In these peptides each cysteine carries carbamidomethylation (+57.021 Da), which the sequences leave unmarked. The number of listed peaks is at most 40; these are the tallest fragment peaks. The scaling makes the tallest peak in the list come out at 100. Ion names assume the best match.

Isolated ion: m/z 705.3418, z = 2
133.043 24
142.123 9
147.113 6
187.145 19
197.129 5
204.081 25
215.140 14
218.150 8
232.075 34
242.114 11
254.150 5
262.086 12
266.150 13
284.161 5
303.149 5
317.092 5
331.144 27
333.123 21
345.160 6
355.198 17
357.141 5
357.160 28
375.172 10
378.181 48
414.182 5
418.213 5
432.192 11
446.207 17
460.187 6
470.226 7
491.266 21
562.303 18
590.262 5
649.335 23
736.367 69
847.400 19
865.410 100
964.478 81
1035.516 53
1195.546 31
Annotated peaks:
147.113 → y1
218.150 → y2
378.181 → y3
491.266 → y4
562.303 → y5
649.335 → y6
736.367 → y7
865.410 → y8
964.478 → y9
1035.516 → y10
1195.546 → y11
215.140 → b2
375.172 → b3
446.207 → b4
847.400 → y8-H2O
197.129 → b2-H2O
357.160 → b3-H2O
187.145 → a2
418.213 → a4
204.081 → int(CA-CO)
232.075 → int(CA)
262.086 → int(TC)
331.144 → int(CAV)
333.123 → int(TCA)
345.160 → int(ALC)
432.192 → int(TCAV)
460.187 → int(CAVE)
133.043 → immonium C(cam)
Match: LTCAVESSALCAK
ID confidence: 99%
Mods: only the fixed ones; Formula: C57H100N16O21S2; Explained intensity: 89%; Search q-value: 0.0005; Taxon: Mus musculus; Neutral mass: 1408.669 Da

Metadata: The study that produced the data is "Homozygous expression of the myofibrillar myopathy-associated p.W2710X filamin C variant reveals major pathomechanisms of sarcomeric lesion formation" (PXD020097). Sample organism: Mus musculus. Conditions of this sample: material: soleus muscle fiber sarcoplasm, laser-microdissected; extract: tryptic digest. The protease here was trypsin. These spectra were measured on Q Exactive.